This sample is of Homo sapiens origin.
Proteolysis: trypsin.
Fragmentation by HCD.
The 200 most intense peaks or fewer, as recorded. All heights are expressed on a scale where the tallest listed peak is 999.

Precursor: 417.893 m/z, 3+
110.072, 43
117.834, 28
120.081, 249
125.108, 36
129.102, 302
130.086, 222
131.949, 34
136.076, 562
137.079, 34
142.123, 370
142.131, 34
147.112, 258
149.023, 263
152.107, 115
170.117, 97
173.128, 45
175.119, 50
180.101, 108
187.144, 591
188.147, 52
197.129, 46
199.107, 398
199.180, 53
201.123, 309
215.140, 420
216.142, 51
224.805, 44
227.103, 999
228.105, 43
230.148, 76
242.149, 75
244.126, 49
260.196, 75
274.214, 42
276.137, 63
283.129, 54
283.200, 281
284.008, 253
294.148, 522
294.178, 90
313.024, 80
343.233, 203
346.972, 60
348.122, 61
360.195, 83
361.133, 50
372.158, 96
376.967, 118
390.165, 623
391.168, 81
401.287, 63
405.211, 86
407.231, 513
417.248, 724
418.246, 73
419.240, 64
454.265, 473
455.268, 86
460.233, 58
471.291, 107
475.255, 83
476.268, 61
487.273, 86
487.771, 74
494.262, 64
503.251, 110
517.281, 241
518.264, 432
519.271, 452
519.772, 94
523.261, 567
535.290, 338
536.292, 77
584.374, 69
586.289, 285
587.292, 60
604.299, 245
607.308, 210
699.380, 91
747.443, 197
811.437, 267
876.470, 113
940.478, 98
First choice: LTPEYLQLM(+15.99)K (very strong, 99%)
Modifications: oxidation on M9; Elemental formula: C57H94N12O17S; Bond coverage: 8 of 9; From protein: Erlin-2 (ERLIN2, O94905); Residues: 276-285; Measured neutral mass: 1250.657 Da
Ions assigned: 129.10 y1-H2O; 130.09 y1-NH3; 136.08 imm Y; 137.08 imm Y isotope; 147.11 y1; 187.14 a2; 188.15 a2 isotope; 197.13 b2-H2O; 215.14 b2; 216.14 b2 isotope; 230.15 y2-CH4SO; 276.14 y2-H2O; 294.15 y2; 294.18 b3-H2O; 343.23 y3-CH4SO; 372.16 PEY-H2O internal; 390.17 PEY internal; 391.17 PEY internal isotope; 405.21 YLQ internal; 407.23 y3; 471.29 y4-CH4SO; 487.27 y8-CH4SO 2+; 487.77 y8-CH4SO 2+ isotope; 503.25 PEYL internal; 517.28 y4-H2O; 518.26 y4-NH3; 519.27 y8 2+; 519.77 y8 2+ isotope; 535.29 y4; 536.29 y4 isotope; 584.37 y5-CH4SO; 586.29 b5-H2O; 587.29 b5-H2O isotope; 604.30 b5; 747.44 y6-CH4SO; 811.44 y6; 940.48 y7